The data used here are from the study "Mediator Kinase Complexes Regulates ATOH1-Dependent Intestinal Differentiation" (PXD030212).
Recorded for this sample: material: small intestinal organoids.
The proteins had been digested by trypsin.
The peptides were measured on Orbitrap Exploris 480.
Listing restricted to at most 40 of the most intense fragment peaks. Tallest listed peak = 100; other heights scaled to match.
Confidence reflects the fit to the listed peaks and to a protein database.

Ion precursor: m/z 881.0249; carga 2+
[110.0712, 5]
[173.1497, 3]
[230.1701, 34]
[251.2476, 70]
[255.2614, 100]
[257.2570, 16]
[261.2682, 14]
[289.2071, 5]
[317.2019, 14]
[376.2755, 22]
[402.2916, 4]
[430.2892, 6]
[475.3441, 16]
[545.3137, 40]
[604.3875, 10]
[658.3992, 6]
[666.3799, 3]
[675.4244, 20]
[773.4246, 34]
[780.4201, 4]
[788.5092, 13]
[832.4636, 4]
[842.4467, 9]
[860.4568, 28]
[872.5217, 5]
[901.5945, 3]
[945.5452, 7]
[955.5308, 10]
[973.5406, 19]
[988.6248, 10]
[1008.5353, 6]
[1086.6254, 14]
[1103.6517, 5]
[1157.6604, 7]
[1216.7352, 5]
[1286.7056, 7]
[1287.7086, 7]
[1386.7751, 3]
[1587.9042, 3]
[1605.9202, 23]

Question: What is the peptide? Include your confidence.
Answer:
#1 [TMT6plex]-SLDLDSIIAEVK[TMT6plex] (99%)

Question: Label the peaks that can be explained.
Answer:
376.28,y(1)
475.34,y(2)
604.39,y(3)
675.42,y(4)
788.51,y(5)
901.59,y(6)
988.62,y(7)
1103.65,y(8)
1216.74,y(9)
666.38,y(10)++
317.20,b(1)
430.29,b(2)
545.31,b(3)
658.40,b(4)
773.42,b(5)
860.46,b(6)
973.54,b(7)
1086.63,b(8)
1157.66,b(9)
1286.71,b(10)
842.45,b(6)-H2O
955.53,b(7)-H2O
289.21,a(1)
402.29,a(2)
832.46,a(6)
945.55,a(7)
230.17,whole tag
1287.71,b(10) isotope

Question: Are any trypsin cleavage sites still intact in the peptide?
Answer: None were missed.

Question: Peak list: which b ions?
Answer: b1, b2, b3, b4, b5, b6, b7, b8, b9 and b10.